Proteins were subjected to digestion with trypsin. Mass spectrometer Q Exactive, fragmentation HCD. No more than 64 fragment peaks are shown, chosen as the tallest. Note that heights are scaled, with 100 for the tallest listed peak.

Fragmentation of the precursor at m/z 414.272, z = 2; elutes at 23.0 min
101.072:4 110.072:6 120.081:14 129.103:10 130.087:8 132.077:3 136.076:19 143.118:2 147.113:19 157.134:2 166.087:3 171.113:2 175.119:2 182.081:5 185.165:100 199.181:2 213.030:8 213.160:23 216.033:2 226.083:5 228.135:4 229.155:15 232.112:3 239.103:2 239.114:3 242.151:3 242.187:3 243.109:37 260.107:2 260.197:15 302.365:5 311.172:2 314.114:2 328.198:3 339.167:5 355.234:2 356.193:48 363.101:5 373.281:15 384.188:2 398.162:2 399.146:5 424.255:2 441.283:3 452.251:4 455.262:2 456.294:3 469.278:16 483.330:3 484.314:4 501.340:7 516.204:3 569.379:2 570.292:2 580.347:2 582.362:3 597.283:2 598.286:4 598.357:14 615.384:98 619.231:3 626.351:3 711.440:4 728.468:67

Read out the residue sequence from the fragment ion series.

A precursor at m/z 414.272 with charge 2+ means a neutral mass of 826.529 Da.

y ladder (C-terminus first), start = water + proton (19.018):
y1 147.113: +128.095 = K
y2 260.197: +113.084 = L/I
y3 373.281: +113.084 = L/I
y4 501.340: +128.059 = Q
y5 615.384: +114.044 = N
y6 728.468: +113.084 = L/I
The gap from the last y ion to the whole peptide (MH+) is 99.07, which corresponds to V

b ladder (N-terminus first), start = proton (1.007):
b2 213.160: +212.153 = a gap consistent with L/I + V
b4 455.262: +242.102 = a gap consistent with N + Q
What remains between the final b ion and the whole peptide (MH+, less water)? 354.26 = an unread stretch

VLNQLLK, calculated mass 826.528 Da, is the peptide that was matched. The ladders do not distinguish L from I.

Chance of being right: 99%
Explained peaks: Imm-Q (101.072) | y1-H2O (129.103) | y1-NH3 (130.087) | y1 (147.113) | a2 (185.165) | b2 (213.160) | internal LN (228.135) | internal QL (242.151) | y2-H2O (242.187) | internal NQ (243.109) | y2 (260.197) | internal QLL (355.234) | internal LNQ (356.193) | y3 (373.281) | b4 (455.262) | internal LNQL (469.278) | y4-H2O (483.330) | y4-NH3 (484.314) | y4 (501.340) | y5-NH3 (598.357) | y5 (615.384) | y6-NH3 (711.440) | y6 (728.468)